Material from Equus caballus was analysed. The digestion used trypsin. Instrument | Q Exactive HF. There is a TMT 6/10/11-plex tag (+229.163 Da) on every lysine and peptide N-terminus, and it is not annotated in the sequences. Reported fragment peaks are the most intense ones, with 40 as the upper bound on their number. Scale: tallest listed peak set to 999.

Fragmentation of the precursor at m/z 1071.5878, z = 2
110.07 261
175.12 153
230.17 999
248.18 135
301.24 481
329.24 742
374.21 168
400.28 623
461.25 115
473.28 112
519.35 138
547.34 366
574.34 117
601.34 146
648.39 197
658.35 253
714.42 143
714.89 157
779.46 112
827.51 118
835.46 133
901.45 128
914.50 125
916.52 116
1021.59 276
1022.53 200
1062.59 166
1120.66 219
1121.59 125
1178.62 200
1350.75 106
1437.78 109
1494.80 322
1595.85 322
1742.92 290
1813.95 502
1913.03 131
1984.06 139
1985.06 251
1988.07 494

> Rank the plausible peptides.
VAFTGSTEVGHLIQVAAGR
Confidence: 0.99

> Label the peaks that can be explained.
230.17 whole tag
329.24 b1
400.28 b2
1813.95 y18
301.24 a1
547.34 b3
1595.85 y16
1494.80 y15
1742.92 y17
1021.59 y10
110.07 Imm-H
658.35 b11++
1120.66 y11
1022.53 b8
1178.62 b10
648.39 b4
374.21 y4
1062.59 precursor-H2O++
714.89 b12++
175.12 y1
601.34 y6
714.42 y7
519.35 a3
835.46 b14++
827.51 y8
473.28 y5
1437.78 y14
1350.75 y13

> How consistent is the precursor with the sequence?
With a calculated m/z of 1071.5971, the error comes to -8.7 ppm.

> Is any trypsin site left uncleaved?
None were missed.